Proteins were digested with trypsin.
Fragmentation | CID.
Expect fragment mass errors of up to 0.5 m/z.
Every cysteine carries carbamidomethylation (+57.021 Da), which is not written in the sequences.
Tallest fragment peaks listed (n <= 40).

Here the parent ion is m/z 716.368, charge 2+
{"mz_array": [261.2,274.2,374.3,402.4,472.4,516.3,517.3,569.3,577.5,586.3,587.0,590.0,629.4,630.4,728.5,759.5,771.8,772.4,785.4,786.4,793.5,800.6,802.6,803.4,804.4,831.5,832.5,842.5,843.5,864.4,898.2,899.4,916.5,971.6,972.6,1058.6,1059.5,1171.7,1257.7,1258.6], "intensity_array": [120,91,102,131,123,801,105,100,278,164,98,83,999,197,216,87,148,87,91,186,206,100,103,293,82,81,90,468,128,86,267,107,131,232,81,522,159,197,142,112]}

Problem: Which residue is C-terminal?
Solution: R = arginine.

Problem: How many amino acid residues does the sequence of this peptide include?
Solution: It has 12 residues.

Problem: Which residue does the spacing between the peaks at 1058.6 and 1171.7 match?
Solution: The gap amounts to 113.1; the matching residue is leucine or isoleucine (L/I) at residue mass 113.1.

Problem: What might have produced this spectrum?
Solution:
1) MEISENVINQVR: 99%

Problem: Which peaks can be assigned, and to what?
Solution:
m/z 261.2: b2
m/z 274.2: y2
m/z 374.3: b3
m/z 402.4: y3
m/z 516.3: y4
m/z 517.3: y4 13C
m/z 577.5: y10-H2O^2
m/z 586.3: y10^2
m/z 629.4: y5
m/z 630.4: y5 13C
m/z 728.5: y6
m/z 785.4: b7-H2O
m/z 786.4: b7-NH3
m/z 803.4: b7
m/z 804.4: b7 13C
m/z 842.5: y7
m/z 843.5: y7 13C
m/z 916.5: b8
m/z 971.6: y8
m/z 972.6: y8 13C
m/z 1058.6: y9
m/z 1059.5: y9 13C
m/z 1171.7: y10
m/z 1257.7: b11
m/z 1258.6: b11 13C

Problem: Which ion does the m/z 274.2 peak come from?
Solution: The ion y2 gives the peak at m/z 274.2; it corresponds to the last 2 residues (VR), charge 1+.

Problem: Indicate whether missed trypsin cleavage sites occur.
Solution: Missed sites: 0.